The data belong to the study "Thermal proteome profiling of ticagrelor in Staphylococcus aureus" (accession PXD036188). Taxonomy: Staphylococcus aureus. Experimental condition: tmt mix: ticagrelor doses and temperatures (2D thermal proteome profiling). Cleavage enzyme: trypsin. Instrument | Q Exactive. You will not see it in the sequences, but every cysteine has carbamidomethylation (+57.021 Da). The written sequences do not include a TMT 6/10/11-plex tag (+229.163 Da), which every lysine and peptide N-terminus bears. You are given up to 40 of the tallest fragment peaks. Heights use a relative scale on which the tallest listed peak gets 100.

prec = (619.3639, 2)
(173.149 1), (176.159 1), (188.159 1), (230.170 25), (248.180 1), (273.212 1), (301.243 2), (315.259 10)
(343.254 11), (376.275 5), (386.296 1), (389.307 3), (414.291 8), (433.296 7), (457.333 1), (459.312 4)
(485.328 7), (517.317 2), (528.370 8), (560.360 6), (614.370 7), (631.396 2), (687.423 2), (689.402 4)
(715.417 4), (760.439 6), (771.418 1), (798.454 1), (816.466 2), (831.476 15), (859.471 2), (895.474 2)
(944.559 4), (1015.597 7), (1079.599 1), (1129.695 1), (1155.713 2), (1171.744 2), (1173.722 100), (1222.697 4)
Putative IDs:
- IAAETM[+15.9949]K (0.99)
Modifications: oxidation on M6
Elemental formula: C48[13C]8H98N10[15N]2O16S
Monoisotopic mass: 1236.7154 Da
Bonds covered: 6 of 6
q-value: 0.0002
Organism: Staphylococcus aureus
Precursor neutral mass: 1236.713 Da
Labelled peaks:
230.170  tag ion
315.259  a(1)
343.254  b(1)
376.275  y(1)
386.296  a(2)
414.291  b(2)
457.333  a(3)
459.312  y(2)-CH4SO
485.328  b(3)
560.360  y(3)-CH4SO
614.370  b(4)
687.423  a(5)
689.402  y(4)-CH4SO
715.417  b(5)
760.439  y(5)-CH4SO
798.454  b(6)-CH4SO
831.476  y(6)-CH4SO
895.474  y(6)